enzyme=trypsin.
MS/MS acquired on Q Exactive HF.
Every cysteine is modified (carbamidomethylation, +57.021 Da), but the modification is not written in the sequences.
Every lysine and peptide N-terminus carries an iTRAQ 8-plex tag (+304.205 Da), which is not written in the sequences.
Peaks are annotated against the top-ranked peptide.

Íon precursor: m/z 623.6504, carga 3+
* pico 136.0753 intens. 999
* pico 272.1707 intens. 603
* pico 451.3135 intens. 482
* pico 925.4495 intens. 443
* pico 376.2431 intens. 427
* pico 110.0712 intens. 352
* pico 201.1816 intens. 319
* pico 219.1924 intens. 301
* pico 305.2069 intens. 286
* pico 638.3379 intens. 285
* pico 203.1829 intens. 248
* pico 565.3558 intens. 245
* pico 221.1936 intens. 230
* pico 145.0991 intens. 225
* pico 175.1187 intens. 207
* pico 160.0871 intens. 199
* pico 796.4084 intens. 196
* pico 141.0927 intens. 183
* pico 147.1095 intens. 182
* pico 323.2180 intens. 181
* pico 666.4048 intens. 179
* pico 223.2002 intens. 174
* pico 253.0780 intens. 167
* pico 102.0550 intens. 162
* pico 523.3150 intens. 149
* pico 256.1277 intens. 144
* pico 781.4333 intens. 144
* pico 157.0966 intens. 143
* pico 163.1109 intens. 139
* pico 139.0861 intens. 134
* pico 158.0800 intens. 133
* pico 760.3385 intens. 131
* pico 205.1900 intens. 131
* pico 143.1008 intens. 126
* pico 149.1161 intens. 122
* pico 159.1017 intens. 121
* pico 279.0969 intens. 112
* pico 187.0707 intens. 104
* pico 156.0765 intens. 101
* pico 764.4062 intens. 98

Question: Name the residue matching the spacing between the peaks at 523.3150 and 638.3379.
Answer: The observed gap, 115.0229, agrees with the residue mass of aspartate (D), 115.0269.

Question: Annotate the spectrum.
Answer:
- imm(E), 102.0550
- imm(Y), 136.0753
- b1, 376.2431
- y1, 451.3135
- b2, 523.3150
- y2, 565.3558
- b3, 638.3379
- y3, 666.4048
- y4-NH3, 764.4062
- y4, 781.4333
- b5, 796.4084
- b6, 925.4495

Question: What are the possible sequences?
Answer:
  AFDTGEYDTNK	99%

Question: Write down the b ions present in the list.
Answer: b1, b2, b3, b5 and b6.

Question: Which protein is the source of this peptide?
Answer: Integrin beta (C7M84_005028, A0A3R7N3K8), residues 589 to 599.

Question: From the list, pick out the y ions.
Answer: y1, y2, y3 and y4.

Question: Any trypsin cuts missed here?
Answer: The peptide contains none.